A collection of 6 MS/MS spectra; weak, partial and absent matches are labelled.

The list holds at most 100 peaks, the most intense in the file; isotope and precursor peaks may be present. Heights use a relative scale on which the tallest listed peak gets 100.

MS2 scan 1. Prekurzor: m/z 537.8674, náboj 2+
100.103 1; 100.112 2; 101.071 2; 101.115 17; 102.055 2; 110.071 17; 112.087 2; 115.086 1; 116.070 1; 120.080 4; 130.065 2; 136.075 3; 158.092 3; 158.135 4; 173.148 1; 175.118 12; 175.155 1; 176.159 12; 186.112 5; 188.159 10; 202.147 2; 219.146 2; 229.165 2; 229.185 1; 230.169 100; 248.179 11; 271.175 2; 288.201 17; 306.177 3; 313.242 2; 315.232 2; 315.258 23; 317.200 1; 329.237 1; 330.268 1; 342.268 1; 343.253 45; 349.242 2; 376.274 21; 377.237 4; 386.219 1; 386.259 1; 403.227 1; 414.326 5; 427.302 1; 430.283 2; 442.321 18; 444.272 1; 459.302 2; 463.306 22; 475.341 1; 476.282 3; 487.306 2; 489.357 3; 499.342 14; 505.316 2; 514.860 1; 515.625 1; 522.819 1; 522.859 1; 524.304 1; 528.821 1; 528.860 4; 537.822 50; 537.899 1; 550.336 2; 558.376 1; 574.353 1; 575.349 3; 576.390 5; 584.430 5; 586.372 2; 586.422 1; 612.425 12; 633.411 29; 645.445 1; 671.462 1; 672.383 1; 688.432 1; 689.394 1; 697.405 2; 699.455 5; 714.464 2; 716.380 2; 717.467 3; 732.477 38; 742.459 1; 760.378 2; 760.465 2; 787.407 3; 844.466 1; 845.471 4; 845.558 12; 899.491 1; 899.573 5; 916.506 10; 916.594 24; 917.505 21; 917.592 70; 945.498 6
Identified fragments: no assignments
Top candidate: not identified
Measured neutral mass: 1073.720 Da

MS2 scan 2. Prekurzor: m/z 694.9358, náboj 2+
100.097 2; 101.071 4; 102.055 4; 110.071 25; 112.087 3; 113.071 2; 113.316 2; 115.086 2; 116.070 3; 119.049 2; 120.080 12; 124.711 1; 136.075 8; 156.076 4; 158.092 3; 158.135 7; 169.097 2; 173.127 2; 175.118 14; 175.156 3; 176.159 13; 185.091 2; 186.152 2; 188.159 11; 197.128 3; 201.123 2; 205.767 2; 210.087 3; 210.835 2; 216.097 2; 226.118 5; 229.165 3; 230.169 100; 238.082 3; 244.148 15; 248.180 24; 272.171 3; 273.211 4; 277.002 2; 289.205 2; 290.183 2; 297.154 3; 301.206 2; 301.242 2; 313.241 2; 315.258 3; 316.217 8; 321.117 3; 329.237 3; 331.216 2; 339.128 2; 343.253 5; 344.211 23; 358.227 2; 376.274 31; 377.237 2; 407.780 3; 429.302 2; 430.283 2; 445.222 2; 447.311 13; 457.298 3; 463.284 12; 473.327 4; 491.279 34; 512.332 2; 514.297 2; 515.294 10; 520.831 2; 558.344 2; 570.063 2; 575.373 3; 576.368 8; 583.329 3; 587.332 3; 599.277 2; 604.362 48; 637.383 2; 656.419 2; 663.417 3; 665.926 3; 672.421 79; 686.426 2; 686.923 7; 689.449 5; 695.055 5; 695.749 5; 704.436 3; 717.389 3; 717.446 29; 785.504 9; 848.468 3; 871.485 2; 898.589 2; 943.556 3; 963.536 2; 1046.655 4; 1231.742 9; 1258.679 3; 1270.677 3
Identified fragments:
376.27  y1
447.31  y2
575.37  y3
672.42  y4
785.50  y5
898.59  y6
344.21  b1
491.28  b2
604.36  b3
717.45  b4
429.30  y2-H2O
430.28  y2-NH3
558.34  y3-NH3
587.33  b3-NH3
316.22  a1
463.28  a2
576.37  a3
689.45  a4
686.43  p-NH3^2
226.12  int(PQ)
297.15  int(PQA)
101.07  Q immonium
120.08  F immonium
230.17  intact tag
Top candidate: [TMT6plex]-NFLIPQAK[TMT6plex]
Confidence in the match: probable
Theoretical neutral mass: 1387.8593 Da
Protein: Large ribosomal subunit protein bL9m (NEMVEDRAFT_v1g243832, A7S9U8)
Protein's organism: Nematostella vectensis
Measured neutral mass: 1387.857 Da

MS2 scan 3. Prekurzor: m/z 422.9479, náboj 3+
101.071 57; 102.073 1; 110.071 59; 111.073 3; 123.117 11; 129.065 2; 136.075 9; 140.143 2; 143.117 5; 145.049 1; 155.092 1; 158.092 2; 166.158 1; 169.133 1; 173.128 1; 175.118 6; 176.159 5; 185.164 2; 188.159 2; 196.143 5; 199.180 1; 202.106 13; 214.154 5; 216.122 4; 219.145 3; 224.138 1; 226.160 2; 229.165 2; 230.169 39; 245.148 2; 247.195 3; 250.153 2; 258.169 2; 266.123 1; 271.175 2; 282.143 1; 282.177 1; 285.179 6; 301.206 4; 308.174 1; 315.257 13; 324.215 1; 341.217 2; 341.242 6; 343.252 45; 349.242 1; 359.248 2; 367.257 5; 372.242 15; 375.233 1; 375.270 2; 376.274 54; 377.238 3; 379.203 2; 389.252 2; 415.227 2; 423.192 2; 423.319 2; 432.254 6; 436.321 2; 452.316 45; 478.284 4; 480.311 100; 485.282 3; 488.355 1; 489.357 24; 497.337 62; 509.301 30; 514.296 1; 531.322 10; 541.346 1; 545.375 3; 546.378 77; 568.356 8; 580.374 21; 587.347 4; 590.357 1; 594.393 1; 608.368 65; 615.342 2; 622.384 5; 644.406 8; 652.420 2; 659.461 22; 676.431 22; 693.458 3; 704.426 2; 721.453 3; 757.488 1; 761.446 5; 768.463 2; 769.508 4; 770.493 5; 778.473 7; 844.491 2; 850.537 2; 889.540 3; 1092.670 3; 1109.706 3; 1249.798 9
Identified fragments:
376.27  y1
489.36  y2
546.38  y3
659.46  y4
343.25  b1
480.31  b2
608.37  b3
721.45  b4
778.47  b5
359.25  y1-NH3
770.49  y5-NH3
590.36  b3-H2O
704.43  b4-NH3
761.45  b5-NH3
315.26  a1
452.32  a2
580.37  a3
693.46  a4
266.12  int(HQ)
101.07  Q immonium
110.07  H immonium
230.17  intact tag
102.07  Q immonium isotope
111.07  H immonium isotope
Top candidate: [TMT6plex]-LHQLGLK[TMT6plex]
Confidence in the match: probable
Theoretical neutral mass: 1265.8225 Da
Protein: Dihydrolipoamide acetyltransferase component of pyruvate dehydrogenase complex (NEMVEDRAFT_v1g90374, A7RQN7)
Protein's organism: Nematostella vectensis
Measured neutral mass: 1265.822 Da

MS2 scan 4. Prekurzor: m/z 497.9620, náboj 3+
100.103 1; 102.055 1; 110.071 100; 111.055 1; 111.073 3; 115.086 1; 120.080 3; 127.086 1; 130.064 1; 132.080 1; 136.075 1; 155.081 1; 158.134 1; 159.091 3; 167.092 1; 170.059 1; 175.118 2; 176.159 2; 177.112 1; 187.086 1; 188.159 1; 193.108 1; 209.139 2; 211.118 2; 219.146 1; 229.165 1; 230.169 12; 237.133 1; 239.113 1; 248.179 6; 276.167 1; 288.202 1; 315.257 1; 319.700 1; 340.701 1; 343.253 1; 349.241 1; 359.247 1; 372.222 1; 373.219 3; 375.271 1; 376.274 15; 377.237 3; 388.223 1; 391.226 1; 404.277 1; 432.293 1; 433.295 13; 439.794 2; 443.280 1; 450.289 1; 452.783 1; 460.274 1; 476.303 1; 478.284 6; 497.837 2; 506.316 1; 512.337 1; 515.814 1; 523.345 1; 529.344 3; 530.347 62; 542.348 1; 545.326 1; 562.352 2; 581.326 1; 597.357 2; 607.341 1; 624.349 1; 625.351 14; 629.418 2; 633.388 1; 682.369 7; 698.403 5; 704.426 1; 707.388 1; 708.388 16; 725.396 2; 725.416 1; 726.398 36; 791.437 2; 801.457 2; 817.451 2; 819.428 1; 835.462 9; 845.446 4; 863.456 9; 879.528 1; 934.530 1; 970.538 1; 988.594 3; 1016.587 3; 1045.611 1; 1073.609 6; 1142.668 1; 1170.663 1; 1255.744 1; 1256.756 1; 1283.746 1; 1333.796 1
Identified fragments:
376.27  y1
433.30  y2
530.35  y3
629.42  y4
377.24  b1
478.28  b2
625.35  b3
726.40  b4
863.46  b5
359.25  y1-NH3
512.34  y3-H2O
460.27  b2-H2O
607.34  b3-H2O
708.39  b4-H2O
845.45  b5-H2O
349.24  a1
450.29  a2
597.36  a3
698.40  a4
835.46  a5
127.09  int(PG-CO)
155.08  int(PG)
209.14  int(HV-CO)
211.12  int(TH-CO)
237.13  int(HV)
239.11  int(TH)
110.07  H immonium
120.08  F immonium
230.17  intact tag
111.07  H immonium isotope
Top candidate: [TMT6plex]-FTFTHVPGK[TMT6plex]
Confidence in the match: secure
Theoretical neutral mass: 1490.8651 Da
Protein: Cilia- and flagella-associated protein 300 (NEMVEDRAFT_v1g237431, A7SQG7)
Protein's organism: Nematostella vectensis
Measured neutral mass: 1490.864 Da

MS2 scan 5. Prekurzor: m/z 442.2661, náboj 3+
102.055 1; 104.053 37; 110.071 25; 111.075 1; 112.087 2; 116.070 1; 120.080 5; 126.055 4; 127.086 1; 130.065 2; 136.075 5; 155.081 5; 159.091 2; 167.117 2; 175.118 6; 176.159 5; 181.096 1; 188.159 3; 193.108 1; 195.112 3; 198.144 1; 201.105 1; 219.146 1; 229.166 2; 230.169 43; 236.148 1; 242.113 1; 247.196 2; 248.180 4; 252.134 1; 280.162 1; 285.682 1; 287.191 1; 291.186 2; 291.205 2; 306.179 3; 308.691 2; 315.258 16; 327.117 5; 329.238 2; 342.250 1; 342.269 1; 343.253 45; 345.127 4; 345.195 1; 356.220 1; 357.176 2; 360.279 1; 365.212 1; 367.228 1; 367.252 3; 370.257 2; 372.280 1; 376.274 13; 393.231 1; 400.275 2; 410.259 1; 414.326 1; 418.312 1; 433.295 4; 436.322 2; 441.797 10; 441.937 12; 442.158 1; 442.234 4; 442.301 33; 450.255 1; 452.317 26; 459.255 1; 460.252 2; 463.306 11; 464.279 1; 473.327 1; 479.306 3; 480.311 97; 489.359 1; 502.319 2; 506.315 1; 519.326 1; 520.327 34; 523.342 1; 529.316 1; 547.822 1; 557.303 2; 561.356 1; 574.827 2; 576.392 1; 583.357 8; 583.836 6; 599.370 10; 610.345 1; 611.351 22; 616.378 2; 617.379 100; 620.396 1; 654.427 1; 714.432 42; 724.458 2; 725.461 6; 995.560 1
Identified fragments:
376.27  y1
463.31  y2
520.33  y3
617.38  y4
714.43  y5
343.25  b1
480.31  b2
611.35  b3
306.18  b3^2
502.32  y3-H2O
599.37  y4-H2O
315.26  a1
452.32  a2
583.36  a3
127.09  int(PG-CO)
155.08  int(PG)
167.12  int(PP-CO)
195.11  int(PP)
242.11  int(PGS)
252.13  int(PPG)
104.05  M immonium
110.07  H immonium
230.17  intact tag
111.08  H immonium isotope
Top candidate: [TMT6plex]-IHMPPGSK[TMT6plex]
Confidence in the match: probable
Theoretical neutral mass: 1323.7739 Da
Protein: rRNA 2'-O-methyltransferase fibrillarin (NEMVEDRAFT_v1g186929, A7S8G2)
Protein's organism: Nematostella vectensis
Measured neutral mass: 1323.776 Da

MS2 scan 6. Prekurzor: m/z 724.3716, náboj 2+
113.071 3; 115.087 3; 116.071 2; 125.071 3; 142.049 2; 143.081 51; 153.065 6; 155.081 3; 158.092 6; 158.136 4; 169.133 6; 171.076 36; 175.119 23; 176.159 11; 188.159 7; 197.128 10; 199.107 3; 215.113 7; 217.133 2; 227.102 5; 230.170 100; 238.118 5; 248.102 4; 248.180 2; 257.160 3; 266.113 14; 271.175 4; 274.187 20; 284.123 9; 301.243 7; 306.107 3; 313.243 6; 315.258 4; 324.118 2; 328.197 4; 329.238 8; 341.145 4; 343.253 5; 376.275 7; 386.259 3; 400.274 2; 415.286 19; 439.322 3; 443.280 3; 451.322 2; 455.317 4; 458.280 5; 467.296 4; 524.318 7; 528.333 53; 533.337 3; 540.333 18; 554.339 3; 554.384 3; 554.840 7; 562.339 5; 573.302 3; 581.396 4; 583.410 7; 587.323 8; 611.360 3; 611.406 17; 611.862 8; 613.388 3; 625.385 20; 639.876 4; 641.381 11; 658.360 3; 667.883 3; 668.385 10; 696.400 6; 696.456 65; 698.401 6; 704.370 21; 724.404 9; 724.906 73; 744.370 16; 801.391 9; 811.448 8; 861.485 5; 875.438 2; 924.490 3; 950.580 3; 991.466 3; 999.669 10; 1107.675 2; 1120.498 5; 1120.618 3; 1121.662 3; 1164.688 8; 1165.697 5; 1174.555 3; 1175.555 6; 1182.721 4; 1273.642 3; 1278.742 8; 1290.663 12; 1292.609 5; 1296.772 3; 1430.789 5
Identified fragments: no assignments
Top candidate: unidentified
Measured neutral mass: 1446.729 Da

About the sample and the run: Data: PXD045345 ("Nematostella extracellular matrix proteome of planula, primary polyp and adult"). The sample was prepared from Nematostella vectensis. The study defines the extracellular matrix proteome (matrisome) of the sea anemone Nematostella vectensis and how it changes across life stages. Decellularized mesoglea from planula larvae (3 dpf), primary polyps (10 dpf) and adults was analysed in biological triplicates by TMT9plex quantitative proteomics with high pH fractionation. Cleavage enzyme: trypsin. The instrument used was Q Exactive.